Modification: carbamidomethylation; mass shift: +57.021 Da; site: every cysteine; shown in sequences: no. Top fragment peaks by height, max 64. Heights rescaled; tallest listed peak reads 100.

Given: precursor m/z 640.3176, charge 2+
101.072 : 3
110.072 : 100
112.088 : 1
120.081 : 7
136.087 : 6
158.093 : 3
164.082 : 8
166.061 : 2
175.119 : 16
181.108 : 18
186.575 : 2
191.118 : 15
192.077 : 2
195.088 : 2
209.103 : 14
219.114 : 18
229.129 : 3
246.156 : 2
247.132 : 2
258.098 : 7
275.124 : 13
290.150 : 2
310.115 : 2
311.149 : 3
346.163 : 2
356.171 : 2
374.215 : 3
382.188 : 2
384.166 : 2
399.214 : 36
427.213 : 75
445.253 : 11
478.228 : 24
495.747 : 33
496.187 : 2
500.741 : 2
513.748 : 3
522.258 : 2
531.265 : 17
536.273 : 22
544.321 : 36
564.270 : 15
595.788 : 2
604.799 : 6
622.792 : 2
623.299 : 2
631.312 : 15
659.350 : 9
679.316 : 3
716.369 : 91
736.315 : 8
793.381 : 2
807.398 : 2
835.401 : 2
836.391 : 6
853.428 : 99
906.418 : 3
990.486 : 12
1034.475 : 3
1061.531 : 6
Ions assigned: imm. H (110.072), y8+ (853.428), y7+ (716.369), b4+ (427.213), y5+ (544.321), a4+ (399.214), y9++ (495.747), a5+ (536.273), b2+ (219.114), AH-CO internal (181.108), y10++ (531.265), y1+ (175.119), a2+ (191.118), b5+ (564.270), p-H2O++ (631.312), AH internal (209.103), HH internal (275.124), y9+ (990.486), y4+ (445.253), y6+ (659.350), b7+ (736.315), imm. F (120.081), y10+ (1061.531), y8-NH3+ (836.391), y11++ (604.799), b10+ (1034.475), imm. Q (101.072), y3+ (374.215), b9+ (906.418), y1-NH3+ (158.093), y2-NH3+ (229.129), b6++ (311.149), FAH internal (356.171), HG internal (195.088), HH-CO internal (247.132), y10-H2O++ (522.258), y11-H2O++ (595.788), y2+ (246.156), HGD internal (310.115), AHH internal (346.163), b3+ (290.150), imm. R-NH3 (112.088)
Candidate: AFAHHGDVAQAR
Est. probability: 99%
Close rivals: none in contention
Mods: none
Monoisotopic mass: 1278.6218 Da
Bonds covered: 11 of 11
Protein match: Tetratricopeptide repeat protein (MXAN_4870, Q1D2U5)
Protein positions: 342-353
Stretches of unproven order: none

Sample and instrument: The sample was prepared from Myxococcus xanthus DK 1622. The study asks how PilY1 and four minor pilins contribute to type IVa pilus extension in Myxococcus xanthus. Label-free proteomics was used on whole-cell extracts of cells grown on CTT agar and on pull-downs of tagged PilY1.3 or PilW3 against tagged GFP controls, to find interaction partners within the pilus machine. Conditions of this sample: strain: DK1622 derivative. Protease for the digest: trypsin. The instrument in this experiment was Q Exactive.